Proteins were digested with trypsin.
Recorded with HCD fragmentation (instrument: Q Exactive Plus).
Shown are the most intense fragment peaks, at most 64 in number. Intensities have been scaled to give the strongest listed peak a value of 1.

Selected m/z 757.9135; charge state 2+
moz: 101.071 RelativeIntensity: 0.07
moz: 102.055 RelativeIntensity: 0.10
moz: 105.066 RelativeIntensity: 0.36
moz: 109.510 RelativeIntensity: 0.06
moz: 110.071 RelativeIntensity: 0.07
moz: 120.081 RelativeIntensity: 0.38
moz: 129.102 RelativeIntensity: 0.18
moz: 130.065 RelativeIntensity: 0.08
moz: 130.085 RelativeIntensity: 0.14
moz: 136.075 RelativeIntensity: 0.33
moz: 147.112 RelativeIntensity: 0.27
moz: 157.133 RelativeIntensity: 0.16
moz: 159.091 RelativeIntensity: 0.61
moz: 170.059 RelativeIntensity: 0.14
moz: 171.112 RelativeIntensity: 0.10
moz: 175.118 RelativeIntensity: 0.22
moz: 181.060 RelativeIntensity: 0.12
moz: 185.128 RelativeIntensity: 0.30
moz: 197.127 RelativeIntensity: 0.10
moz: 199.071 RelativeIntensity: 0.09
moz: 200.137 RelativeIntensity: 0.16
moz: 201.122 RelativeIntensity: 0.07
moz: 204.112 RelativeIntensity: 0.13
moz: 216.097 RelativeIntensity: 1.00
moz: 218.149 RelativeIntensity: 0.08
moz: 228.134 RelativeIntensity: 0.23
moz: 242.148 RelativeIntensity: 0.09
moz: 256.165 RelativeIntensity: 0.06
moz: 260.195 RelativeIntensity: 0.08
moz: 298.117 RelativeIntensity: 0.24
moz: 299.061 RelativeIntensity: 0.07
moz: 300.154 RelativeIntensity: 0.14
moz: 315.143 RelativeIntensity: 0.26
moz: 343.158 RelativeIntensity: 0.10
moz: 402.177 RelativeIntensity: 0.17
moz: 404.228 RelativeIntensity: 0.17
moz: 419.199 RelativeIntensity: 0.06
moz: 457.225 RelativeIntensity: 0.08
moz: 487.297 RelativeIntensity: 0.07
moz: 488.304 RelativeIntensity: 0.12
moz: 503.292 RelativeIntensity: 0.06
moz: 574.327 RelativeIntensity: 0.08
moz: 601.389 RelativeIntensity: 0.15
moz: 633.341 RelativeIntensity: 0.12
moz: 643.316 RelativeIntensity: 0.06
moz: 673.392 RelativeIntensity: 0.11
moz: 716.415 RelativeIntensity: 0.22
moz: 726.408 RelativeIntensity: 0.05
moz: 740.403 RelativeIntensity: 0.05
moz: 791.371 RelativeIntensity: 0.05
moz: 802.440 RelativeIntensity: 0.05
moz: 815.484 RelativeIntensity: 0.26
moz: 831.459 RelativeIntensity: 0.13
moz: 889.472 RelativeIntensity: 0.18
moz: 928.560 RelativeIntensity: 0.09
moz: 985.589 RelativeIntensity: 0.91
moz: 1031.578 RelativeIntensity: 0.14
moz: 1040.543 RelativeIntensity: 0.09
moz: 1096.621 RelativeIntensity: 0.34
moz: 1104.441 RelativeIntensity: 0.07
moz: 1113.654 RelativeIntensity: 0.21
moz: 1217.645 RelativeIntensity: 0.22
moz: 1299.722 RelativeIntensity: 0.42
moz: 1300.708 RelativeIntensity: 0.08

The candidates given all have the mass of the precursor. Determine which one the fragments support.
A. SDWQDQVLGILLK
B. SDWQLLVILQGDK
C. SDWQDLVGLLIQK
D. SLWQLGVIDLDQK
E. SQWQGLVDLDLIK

Option E. The number of matched b and y ions is 2 for A, 2 for B, 1 for C, 3 for D and 12 for E.

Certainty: near certain, 99%
Fragment annotation:
b2: 216.097
y9: 985.589
W immonium: 159.091
y11: 1299.722
y10-NH3: 1096.621
y1: 147.112
internal-QW: 315.143
y7: 815.484
y6: 716.415
y10: 1113.654
y1-H2O: 129.102
b3: 402.177
y5: 601.389
y1-NH3: 130.085
y4: 488.304
internal-GL: 171.112
y8: 928.560
b2-NH3: 199.071
internal-DLDL: 457.225
y2: 260.195
Q immonium: 101.071
Apparently also in the isolation window: REDGGYLDESFLSEVSAQLR, charge 3, m/z 757.70; its peaks: y1 175.118, y4 487.297, y5 574.327, y6 673.392, y7 802.440, y8 889.472